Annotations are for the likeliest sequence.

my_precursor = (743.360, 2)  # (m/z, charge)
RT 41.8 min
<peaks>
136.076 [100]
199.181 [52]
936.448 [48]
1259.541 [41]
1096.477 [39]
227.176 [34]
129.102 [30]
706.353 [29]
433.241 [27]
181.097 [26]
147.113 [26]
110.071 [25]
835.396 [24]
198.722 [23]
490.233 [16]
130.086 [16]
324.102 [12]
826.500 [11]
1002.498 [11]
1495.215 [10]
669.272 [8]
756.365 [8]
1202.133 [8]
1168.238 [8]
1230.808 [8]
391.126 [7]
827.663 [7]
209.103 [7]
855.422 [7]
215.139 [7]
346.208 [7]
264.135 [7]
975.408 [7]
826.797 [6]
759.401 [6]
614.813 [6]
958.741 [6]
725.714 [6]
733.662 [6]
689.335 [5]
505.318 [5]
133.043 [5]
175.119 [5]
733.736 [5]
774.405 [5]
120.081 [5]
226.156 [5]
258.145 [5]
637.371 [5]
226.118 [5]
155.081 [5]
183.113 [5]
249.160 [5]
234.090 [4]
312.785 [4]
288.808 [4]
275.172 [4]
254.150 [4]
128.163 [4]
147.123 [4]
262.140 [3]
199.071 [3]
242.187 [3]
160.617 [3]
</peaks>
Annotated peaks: 147.113 = y1+ +K, 275.172 = y2+ +Q, 346.208 = y3+ +A, 433.241 = y4+ +S, 706.353 = y6+ +C(+57.02)L, 835.396 = y7+ +E, 936.448 = y8+ +T, 1096.477 = y9+ +C(+57.02), 1259.541 = y10+ +Y, 227.176 = b2+ +LL, 129.102 = y1-H2O+, 130.086 = y1-NH3+, 258.145 = y2-NH3+, 689.335 = y6-NH3+, 199.181 = a2+, 324.102 = YC(+57.02) internal, 391.126 = C(+57.02)TE internal, 133.043 = imm(C(cam)), 136.076 = imm(Y)
Top candidate: LLYC(+57.02)TEC(+57.02)LSAQK
Chance of being right: 0.99
Theoretical neutral mass: 1484.7003 Da
Explained intensity: 61%
Cleavages seen: 9 of 11
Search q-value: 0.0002
Species: Schistosoma mansoni
Precursor neutral mass: 1484.705 Da
Residues the ladder does not order: C7-L8

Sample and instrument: The specimen is from Schistosoma mansoni. Adult worms perfused from mice at 45 days, fixed in RNAlater, microdissected; sonicated, RapiGest denaturation, reduction/alkylation, trypsin digestion; nano-LC-MS/MS DDA on Q Exactive HF, Orbitrap Fusion (CID/HCD) or Q Exactive (geLC). Sample details: material: esophageal fragment; time: adult, 45 days after mouse infection. Protease used: trypsin.